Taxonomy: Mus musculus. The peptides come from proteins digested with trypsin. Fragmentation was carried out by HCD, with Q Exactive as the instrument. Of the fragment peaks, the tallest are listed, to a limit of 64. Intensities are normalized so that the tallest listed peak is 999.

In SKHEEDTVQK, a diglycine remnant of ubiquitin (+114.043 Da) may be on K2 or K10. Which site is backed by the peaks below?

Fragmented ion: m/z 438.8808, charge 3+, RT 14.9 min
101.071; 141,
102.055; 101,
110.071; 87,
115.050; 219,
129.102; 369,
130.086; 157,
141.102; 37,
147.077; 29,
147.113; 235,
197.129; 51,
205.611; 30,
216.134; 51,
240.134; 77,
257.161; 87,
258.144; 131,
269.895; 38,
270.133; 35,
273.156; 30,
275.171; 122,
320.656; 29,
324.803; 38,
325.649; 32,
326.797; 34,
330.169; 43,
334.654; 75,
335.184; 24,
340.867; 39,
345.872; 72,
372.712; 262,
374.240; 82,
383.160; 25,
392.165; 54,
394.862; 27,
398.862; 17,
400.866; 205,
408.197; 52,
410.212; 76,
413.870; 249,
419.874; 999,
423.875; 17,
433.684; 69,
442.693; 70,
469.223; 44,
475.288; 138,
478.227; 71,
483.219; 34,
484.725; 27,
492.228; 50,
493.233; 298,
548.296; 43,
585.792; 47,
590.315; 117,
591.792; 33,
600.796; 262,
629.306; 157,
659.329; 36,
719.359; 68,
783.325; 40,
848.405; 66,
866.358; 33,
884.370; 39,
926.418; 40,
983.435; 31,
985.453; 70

SK[+114.0429]HEEDTVQK, modified at K2. Agreement with y1 at 147.113, y4 at 475.288 and y8^2+ at 493.233 is found for K2 but not for K10.

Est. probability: 99%
Matched peaks: {"129.102": "y1-18", "493.233": "y8^2+", "147.113": "y1", "130.086": "y1-17", "101.071": "Q immonium", "475.288": "y4", "258.144": "y2-17", "275.171": "y2", "590.315": "y5", "102.055": "E immonium", "257.161": "y2-18", "110.071": "H immonium", "374.240": "y3", "985.453": "y8", "719.359": "y6", "848.405": "y7", "484.725": "y8-17^2+"}